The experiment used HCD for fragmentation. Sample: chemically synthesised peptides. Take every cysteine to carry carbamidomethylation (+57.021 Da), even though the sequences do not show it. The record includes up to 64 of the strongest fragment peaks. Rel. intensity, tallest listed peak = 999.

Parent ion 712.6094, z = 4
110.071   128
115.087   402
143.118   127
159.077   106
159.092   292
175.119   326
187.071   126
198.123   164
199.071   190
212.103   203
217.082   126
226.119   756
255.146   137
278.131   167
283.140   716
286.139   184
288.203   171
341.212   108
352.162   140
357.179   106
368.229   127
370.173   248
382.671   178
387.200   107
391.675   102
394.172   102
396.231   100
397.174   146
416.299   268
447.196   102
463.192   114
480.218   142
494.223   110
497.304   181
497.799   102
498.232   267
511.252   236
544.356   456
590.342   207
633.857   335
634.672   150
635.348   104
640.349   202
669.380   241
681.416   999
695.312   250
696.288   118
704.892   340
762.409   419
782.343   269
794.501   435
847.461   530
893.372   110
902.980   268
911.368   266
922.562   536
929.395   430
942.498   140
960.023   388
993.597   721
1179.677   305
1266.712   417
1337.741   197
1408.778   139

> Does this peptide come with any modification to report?
The answer is no.

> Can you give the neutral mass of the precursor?
In daltons, 2846.408, from (m/z − 1.00728) × 4.

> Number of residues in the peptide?
Residues: 28.

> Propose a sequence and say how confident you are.
PGGASQGGTSEPQGLDAASWAQIHQKLR
Reliability: secure
Alternative assignments: none found

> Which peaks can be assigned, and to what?
110.071 -> imm H | 159.077 -> internal-AS | 159.092 -> imm W | 175.119 -> y1 | 187.071 -> internal-DA | 198.123 -> internal-PQ-CO | 199.071 -> internal-SE-H2O | 212.103 -> b3 | 217.082 -> internal-SE | 226.119 -> internal-PQ | 255.146 -> a4 | 283.140 -> b4 | 286.139 -> internal-GLD | 288.203 -> y2 | 341.212 -> y5++ | 352.162 -> b5-H2O | 357.179 -> internal-GLDA | 370.173 -> b5 | 416.299 -> y3 | 480.218 -> b6-H2O | 497.304 -> y8++ | 498.232 -> b6 | 511.252 -> internal-PQGLD | 544.356 -> y4 | 590.342 -> y9++ | 633.857 -> y10++ | 640.349 -> y17+++ | 669.380 -> y11++ | 681.416 -> y5 | 695.312 -> b9-H2O | 696.288 -> b9-NH3 | 704.892 -> y12++ | 762.409 -> y13++ | 782.343 -> b10-H2O | 794.501 -> y6 | 847.461 -> y15++ | 902.980 -> y16-NH3++ | 922.562 -> y7 | 929.395 -> b11 | 960.023 -> y17++ | 993.597 -> y8 | 1179.677 -> y9 | 1266.712 -> y10 | 1337.741 -> y11 | 1408.778 -> y12